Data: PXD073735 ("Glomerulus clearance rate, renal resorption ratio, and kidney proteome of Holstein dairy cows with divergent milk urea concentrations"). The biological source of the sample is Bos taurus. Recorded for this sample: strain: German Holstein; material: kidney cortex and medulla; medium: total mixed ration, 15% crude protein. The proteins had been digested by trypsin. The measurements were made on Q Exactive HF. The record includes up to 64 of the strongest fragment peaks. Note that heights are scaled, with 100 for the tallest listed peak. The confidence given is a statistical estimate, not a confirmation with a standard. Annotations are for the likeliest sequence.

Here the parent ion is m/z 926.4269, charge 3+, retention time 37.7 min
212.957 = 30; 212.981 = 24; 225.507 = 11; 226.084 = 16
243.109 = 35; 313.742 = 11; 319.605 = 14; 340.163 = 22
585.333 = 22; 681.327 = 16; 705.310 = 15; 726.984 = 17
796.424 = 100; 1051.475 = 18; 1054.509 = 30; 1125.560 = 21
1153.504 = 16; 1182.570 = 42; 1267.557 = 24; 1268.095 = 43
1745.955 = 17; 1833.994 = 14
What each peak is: 226.084 b2-H2O, 585.333 y5, 796.424 y7, 1054.509 y9, 1125.560 y10, 1182.570 y11, 1267.557 b12
Interpretation: DQPPPSSSQQQSEAQGAEEPNPEALR
Assignment confidence: about even, 60%
Neutral mass: 2776.259 Da